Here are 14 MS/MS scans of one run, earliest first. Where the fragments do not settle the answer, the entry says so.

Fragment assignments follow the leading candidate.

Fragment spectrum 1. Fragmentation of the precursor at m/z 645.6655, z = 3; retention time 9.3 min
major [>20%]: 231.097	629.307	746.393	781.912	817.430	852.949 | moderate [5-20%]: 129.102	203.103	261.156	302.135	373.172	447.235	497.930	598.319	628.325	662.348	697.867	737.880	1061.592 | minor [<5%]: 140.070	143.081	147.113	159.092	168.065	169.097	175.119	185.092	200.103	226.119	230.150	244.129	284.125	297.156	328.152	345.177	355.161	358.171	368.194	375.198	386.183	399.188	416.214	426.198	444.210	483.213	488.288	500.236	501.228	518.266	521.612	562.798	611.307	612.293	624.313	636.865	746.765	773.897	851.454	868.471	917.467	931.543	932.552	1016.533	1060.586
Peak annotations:
ion	m/z
int. AA	143.081
int. AP	169.097
y1	175.119
int. AQ	200.103
a2	203.103
int. QP	226.119
b2	231.097
b3-18	284.125
int. PAQ	297.156
b3	302.135
a4	345.177
b4-18	355.161
int. APAQ	368.194
b4	373.172
a5	416.214
b5-18	426.198
b5	444.210
y11^2	562.798
y12^2	598.319
b7	612.293
int. PAQAQQ	624.313
y13^2	662.348
y14^2	697.867
y15-17^2	737.880
y15^2	746.393
y16^2	781.912
y17^2	817.430
y9-17	851.454
y18^2	852.949
y9	868.471
y19^2	917.467
Best candidate: TEAAAPAQAQQPATGGRGPR
Reliability: firm, 99%
Modifications: none; Molecular formula: C79H131N29O28; Theoretical neutral mass: 1933.9718 Da; Error: +1.5 ppm; Backbone bonds with an ion: 11 of 19; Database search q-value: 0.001; Neutral mass: 1933.975 Da

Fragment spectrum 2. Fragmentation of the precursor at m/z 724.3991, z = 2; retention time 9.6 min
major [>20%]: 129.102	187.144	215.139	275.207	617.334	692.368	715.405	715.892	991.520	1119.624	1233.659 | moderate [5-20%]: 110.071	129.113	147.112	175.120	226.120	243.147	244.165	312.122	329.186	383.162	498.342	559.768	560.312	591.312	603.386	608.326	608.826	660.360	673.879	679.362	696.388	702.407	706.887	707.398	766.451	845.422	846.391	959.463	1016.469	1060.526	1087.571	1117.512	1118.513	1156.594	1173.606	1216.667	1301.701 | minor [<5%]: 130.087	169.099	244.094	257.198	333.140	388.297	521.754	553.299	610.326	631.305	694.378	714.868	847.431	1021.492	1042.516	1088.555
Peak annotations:
ion	m/z
y1-18	129.102
y1-17	130.087
y1	147.112
a2	187.144
b2	215.139
int. KN[-17.0265]	226.120
int. NK	243.147
y2-18	257.198
y2	275.207
b3	329.186
y3	388.297
b10-18^2	521.754
y10^2	560.312
y5	603.386
y11-18^2	608.326
y11-17^2	608.826
y11^2	617.334
y12^2	673.879
precursor-18^2	715.405
precursor-17^2	715.892
y6	766.451
b8	845.422
b9	959.463
y9	991.520
b10-18	1042.516
b10	1060.526
y10	1119.624
b11	1173.606
y11	1233.659
b12	1301.701
Best candidate: TINKN[-17.0265]GAYNTLKK
Reliability: fair, 70%
Other contenders: anything else, speculative, 30%
Neutral mass: 1446.784 Da

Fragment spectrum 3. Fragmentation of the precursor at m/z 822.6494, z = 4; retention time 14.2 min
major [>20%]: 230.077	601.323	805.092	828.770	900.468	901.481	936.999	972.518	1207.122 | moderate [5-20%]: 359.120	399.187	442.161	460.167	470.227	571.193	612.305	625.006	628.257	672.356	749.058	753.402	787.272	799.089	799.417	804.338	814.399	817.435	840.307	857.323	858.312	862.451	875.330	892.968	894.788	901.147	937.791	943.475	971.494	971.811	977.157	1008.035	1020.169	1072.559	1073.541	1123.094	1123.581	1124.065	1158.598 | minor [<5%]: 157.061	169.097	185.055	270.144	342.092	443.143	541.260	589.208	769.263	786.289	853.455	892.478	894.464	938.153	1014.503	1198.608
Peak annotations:
ion	m/z
int. AP	169.097
b2	230.077
int. TAP	270.144
b3-17	342.092
b3	359.120
int. PATE	399.187
b4-18	442.161
b4-17	443.143
b4	460.167
int. PATEA	470.227
int. PATEAA	541.260
b5-18	571.193
b5	589.208
y18^3	601.323
y19^3	625.006
y21^3	672.356
y23^3	749.058
y15^2	753.402
b7-18	786.289
b7-17	787.272
y25^3	805.092
y16^2	817.435
y26^3	828.770
b8-18	857.323
b8-17	858.312
y27^3	862.451
b8	875.330
y9-17	892.478
y18-17^2	892.968
y28^3	900.468
y18^2	901.481
y19^2	936.999
y29^3	943.475
y20^2	972.518
y30^3	977.157
y21^2	1008.035
y31^3	1020.169
y22^2	1072.559
y23^2	1123.094
y24^2	1158.598
y25-17^2	1198.608
y25^2	1207.122
Best candidate: NN[+0.9840]ETENTAPATEAAAPAQAQQPATGGRGPRGPR
Reliability: fair, 70%
Other contenders: N[+0.9840]NETENTAPATEAAAPAQAQQPATGGRGPRGPR, speculative, 30%
Localization is not certain.
Neutral mass: 3286.568 Da

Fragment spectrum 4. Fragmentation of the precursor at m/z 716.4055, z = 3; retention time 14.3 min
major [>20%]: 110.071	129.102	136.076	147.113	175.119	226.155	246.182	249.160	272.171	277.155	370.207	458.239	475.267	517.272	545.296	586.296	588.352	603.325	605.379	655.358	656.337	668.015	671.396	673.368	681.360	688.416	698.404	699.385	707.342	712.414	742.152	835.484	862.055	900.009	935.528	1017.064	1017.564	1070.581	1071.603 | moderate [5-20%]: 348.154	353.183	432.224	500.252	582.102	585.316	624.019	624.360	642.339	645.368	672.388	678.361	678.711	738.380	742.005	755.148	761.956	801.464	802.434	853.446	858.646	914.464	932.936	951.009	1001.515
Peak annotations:
ion	m/z
y1-18	129.102
Y immonium	136.076
y1	147.113
y2	246.182
a2	249.160
b2	277.155
int. AEF	348.154
y5	545.296
y17^3	624.019
b12^2	673.368
y13^2	712.414
y14^2	761.956
b14^2	801.464
y15^2	835.484
y16^2	900.009
y17^2	935.528
b17^2	951.009
y18^2	1017.064
y18^2+i	1017.564
y10	1070.581
Best candidate: IYAEFVPKKPGDKKPSDVK selected as M+1
Reliability: firm, 99%
Modifications: none; Molecular formula: C100H160N24O28; Theoretical neutral mass: 2145.1834 Da; Backbone bonds with an ion: 11 of 18; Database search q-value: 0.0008; Neutral mass: 2146.195 Da (M+1 peak)

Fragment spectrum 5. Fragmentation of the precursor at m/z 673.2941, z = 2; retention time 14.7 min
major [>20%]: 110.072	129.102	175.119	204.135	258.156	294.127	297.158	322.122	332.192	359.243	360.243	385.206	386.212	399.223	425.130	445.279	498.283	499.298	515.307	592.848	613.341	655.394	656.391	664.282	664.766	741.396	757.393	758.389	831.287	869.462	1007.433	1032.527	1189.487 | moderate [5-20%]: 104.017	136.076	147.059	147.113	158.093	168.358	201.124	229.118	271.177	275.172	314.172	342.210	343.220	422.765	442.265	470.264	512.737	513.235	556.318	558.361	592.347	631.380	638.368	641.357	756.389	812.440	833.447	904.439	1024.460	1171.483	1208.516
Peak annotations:
ion	m/z
Y immonium	136.076
a1	147.059
y1-17	158.093
y1	175.119
a2	294.127
b2	322.122
b3	425.130
y4-17	498.283
y8^2	512.737
y8^2+i	513.235
y4	515.307
precursor-18^2	664.282
y6	758.389
b6	831.287
y7-17	904.439
y8-17	1007.433
y8	1024.460
b9	1171.483
Best candidate: C[+71.0371]FCYQDSPRR
Reliability: tentative, 60%
Other contenders: anything else, tentative, 40%
Neutral mass: 1344.574 Da

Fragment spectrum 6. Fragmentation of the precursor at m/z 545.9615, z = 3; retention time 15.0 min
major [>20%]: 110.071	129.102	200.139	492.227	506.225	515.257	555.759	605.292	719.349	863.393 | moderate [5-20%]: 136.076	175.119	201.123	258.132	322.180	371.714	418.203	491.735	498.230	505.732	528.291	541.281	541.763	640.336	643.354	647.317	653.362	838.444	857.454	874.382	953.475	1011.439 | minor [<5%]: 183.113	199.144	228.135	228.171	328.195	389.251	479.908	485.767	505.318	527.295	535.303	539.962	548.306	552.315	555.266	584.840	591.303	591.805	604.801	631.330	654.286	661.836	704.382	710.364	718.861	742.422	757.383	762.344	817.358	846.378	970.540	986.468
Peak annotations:
ion	m/z
Y immonium	136.076
y1	175.119
a2	201.123
y3	389.251
precursor-18^3	539.962
y9^2	541.281
y4	552.315
y10^2	591.805
y11-18^2	631.330
y11^2	640.336
y5	653.362
y12^2	704.382
y7	838.444
y8	953.475
Best candidate: DLKPTKN[+0.9840]GQTYTIR
Reliability: good, 90%
Modifications: deamidation on N7; Molecular formula: C71H118N20O24; Theoretical neutral mass: 1634.8628 Da; Error: -0.1 ppm; Backbone bonds with an ion: 10 of 13; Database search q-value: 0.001; Neutral mass: 1634.863 Da

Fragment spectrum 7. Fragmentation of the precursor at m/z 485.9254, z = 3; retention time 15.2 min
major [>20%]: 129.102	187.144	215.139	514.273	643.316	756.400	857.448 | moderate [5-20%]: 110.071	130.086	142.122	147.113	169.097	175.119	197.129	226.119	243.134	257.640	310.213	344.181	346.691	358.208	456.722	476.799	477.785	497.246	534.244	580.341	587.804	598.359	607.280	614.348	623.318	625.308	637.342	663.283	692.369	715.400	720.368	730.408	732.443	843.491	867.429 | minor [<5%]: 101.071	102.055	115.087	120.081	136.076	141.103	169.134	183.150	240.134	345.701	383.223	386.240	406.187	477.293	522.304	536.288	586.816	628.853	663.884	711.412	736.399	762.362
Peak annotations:
ion	m/z
F immonium	120.081
y1-18	129.102
y1-17	130.086
y1	147.113
y4	536.288
b5	607.280
y5	623.318
a6	692.369
b6	720.368
y6	736.399
Best candidate: TFRDSLISSC[+71.0371]KK
Reliability: tentative, 40%
Other contenders: anything else, tentative, 60%
Neutral mass: 1454.754 Da

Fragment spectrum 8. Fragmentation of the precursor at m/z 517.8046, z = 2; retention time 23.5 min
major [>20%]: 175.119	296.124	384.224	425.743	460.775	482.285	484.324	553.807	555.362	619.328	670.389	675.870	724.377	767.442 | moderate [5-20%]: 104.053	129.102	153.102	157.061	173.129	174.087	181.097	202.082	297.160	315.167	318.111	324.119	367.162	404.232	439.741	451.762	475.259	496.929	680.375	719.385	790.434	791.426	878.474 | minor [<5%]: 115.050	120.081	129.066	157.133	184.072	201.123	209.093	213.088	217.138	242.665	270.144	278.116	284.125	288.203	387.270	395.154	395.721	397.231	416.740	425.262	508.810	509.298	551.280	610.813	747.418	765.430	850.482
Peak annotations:
ion	m/z
a2	157.133
y1	175.119
int. T[-18.0106]PD-18	278.116
int. PDA	284.125
y2	288.203
int. T[-18.0106]PD	296.124
int. T[-18.0106]PDA	367.162
y7^2	384.224
y3	387.270
y8-18^2	416.740
y8^2	425.743
y9^2	482.285
y4	484.324
b6	551.280
y5	555.362
y6	670.389
y7	767.442
y8	850.482
Best candidate: ALT[-18.0106]PDAPVLR
Reliability: good, 90%
Modifications: dehydration on T3; Molecular formula: C47H79N13O13; Theoretical neutral mass: 1033.5920 Da; Error: +2.5 ppm; Backbone bonds with an ion: 9 of 9; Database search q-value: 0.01; Neutral mass: 1033.595 Da

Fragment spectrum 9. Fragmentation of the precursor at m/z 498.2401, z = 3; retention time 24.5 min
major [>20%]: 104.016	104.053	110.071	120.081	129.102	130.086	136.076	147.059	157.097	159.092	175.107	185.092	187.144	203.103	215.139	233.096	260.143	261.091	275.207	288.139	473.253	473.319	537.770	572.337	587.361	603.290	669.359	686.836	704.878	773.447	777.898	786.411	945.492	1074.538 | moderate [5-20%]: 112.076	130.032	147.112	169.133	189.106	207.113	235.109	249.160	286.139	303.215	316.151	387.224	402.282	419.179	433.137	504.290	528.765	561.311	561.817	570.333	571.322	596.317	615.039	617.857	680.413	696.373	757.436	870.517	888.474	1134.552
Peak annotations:
ion	m/z
M immonium	104.053
y1-18	129.102
y1-17	130.086
a1	147.059
y1	147.112
W immonium	159.092
a2	260.143
b2	288.139
y2	303.215
y6^2	387.224
y3	402.282
b3	419.179
int. MEGD	433.137
y8^2	473.253
y4	473.319
y9-18^2	528.765
y9^2	537.770
y5-17	570.333
y5	587.361
y10^2	603.290
y6	773.447
y7	888.474
y8	945.492
y9	1074.538
Best candidate: C[+71.0371]LMEGDWNAVRK
Reliability: fair, 70%
Other contenders: anything else, speculative, 30%
Neutral mass: 1491.698 Da

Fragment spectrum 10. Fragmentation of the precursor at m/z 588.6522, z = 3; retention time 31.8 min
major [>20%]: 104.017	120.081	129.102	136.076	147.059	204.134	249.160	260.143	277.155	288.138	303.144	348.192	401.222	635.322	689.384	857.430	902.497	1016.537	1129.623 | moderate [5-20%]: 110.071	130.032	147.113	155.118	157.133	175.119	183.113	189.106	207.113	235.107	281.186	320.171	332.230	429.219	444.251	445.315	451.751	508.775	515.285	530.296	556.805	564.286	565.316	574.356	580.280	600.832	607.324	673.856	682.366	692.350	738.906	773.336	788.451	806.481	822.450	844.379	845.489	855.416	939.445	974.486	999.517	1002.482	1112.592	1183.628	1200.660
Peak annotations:
ion	m/z
y1-18	129.102
Y immonium	136.076
a1	147.059
y1	147.113
y2	204.134
int. YA-28	207.113
int. YA	235.107
int. LY-28	249.160
a2	260.143
int. LY	277.155
b2	288.138
y3	332.230
int. LYA	348.192
b3	401.222
y4	445.315
y9^2	451.751
y10^2	508.775
y11-17^2	556.805
b4	564.286
y11^2	565.316
y5	574.356
y12^2	600.832
a5	607.324
b5	635.322
y13-17^2	673.856
y13^2	682.366
y6	689.384
y14^2	738.906
y7	788.451
y9	902.497
y10-17	999.517
y10	1016.537
y11-17	1112.592
y11	1129.623
y12-17	1183.628
y12	1200.660
Best candidate: C[+71.0371]LLYALNGGVDELKGK
Reliability: fair, 70%
Other contenders: anything else, speculative, 30%
Neutral mass: 1762.935 Da

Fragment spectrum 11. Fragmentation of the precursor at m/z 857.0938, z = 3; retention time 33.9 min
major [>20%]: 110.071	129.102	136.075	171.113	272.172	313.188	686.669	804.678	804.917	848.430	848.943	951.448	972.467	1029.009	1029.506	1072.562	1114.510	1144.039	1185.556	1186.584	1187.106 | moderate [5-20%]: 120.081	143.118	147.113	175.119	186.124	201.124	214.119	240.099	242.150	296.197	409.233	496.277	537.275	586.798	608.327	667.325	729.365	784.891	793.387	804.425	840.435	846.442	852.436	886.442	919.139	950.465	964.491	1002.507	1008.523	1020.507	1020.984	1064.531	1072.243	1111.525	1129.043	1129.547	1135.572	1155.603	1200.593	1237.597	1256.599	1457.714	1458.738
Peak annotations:
ion	m/z
F immonium	120.081
y1-18	129.102
Y immonium	136.075
a2	143.118
y1	147.113
b2	171.113
b3	242.150
b4	313.188
b12^2	586.798
y9	950.465
y22^2	1129.043
y22^2+i	1129.547
y12-18	1237.597
Best candidate: VAAAVETSDKEAAAAAYNT[-18.0106]FSSAVDK
Reliability: speculative, 15%
Other contenders: VAAAVETSDKEAAAAAYNTFS[-18.0106]SAVDK, speculative, 5%; VAAAVETSDKEAAAAAYNTFSS[-18.0106]AVDK, speculative, 5%; anything else, fair, 75%
Localization is not certain.
Neutral mass: 2568.260 Da

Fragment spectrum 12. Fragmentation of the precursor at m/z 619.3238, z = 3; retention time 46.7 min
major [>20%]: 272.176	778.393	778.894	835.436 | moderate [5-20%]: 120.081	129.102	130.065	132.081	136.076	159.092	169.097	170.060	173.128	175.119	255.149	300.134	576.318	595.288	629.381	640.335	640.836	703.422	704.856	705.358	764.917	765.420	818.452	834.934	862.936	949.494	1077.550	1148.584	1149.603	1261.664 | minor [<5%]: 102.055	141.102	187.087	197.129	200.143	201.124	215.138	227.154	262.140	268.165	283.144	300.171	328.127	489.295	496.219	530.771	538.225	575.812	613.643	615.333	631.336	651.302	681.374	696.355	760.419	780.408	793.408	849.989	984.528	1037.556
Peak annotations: no assignments
Best candidate: not identified
Neutral mass: 1854.950 Da

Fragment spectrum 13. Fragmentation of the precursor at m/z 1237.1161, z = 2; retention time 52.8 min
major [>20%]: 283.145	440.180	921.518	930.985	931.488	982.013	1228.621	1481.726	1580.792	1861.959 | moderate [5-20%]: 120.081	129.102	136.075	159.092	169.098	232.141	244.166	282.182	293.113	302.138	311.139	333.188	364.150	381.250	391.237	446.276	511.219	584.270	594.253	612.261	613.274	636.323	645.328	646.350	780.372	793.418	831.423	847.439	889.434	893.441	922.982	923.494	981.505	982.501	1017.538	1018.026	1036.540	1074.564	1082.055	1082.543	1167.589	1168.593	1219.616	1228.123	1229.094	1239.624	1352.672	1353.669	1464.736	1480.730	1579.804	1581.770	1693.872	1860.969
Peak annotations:
ion	m/z
F immonium	120.081
Y immonium	136.075
int. PA	169.098
y2	232.141
int. PAI	282.182
a2	283.145
int. YE	293.113
int. EAT	302.138
b2	311.139
y3	333.188
int. YEA	364.150
int. PAIV	381.250
b3	440.180
y4	446.276
b4	511.219
a5	584.270
b5-18	594.253
b5	612.261
y6	646.350
b7	780.372
y7	793.418
y15^2	847.439
b8	893.441
y8	921.518
y17-17^2	922.982
y17^2	931.488
y18^2	982.013
y19^2	1017.538
y9	1036.540
y20^2	1082.055
y10	1167.589
y10+i	1168.593
precursor-18^2	1228.123
precursor-17^2	1228.621
y12	1352.672
y13	1481.726
y14	1580.792
y15	1693.872
y17	1861.959
Best candidate: FYEATPAIVQ[+0.9840]NAMDKFAELTGR
Reliability: fair, 65%
Other contenders: FYEATPAIVQN[+0.9840]AMDKFAELTGR, speculative, 15%; anything else, speculative, 20%
Localization is not certain.
Neutral mass: 2472.218 Da

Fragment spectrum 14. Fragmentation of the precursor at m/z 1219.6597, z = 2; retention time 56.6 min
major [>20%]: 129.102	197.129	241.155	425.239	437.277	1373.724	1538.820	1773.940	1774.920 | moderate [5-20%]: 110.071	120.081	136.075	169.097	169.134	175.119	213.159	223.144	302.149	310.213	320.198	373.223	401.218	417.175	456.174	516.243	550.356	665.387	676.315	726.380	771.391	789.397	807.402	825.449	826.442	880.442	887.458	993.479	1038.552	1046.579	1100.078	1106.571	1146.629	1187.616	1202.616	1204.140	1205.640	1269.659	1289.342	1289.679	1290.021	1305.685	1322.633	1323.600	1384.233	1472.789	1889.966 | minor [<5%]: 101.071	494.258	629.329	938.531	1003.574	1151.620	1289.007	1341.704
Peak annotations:
ion	m/z
Q immonium	101.071
F immonium	120.081
y1-18	129.102
a2	213.159
b2-18	223.144
b2	241.155
int. PGF	302.149
a3	310.213
b3-18	320.198
int. PGFV	401.218
int. DPGF	417.175
int. PVLD	425.239
b4	437.277
y4	494.258
b5	550.356
b6	665.387
y7-18	789.397
y7	807.402
y16^2	887.458
y8	993.479
y9	1106.571
y10-18	1187.616
y10	1205.640
y12	1373.724
y13	1472.789
y16	1773.940
Best candidate: [+26.0157]-ITPVLDPGFVPAVLWNQAFEAK
Reliability: good, 90%
Modifications: an acetaldehyde adduct on the N-terminus; Theoretical neutral mass: 2437.3046 Da; Error: +0.1 ppm; Backbone bonds with an ion: 11 of 21; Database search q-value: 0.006; Neutral mass: 2437.305 Da

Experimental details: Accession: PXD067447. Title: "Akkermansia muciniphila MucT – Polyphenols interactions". The sample is from Akkermansia muciniphila ATCC BAA-835. Cell pellets lysed by sonication in Tris buffer, proteins reduced, alkylated and trypsin digested; peptides analysed by nanoLC-MS/MS on an nLC1000 with an Orbitrap Exploris 480. Experimental condition: strain: MucT (ATCC BAA-835); material: cells; medium: basal medium; treatment: vehicle control; time: 21 h. The proteins had been digested by trypsin. Run on Orbitrap Exploris 480, fragmented with HCD.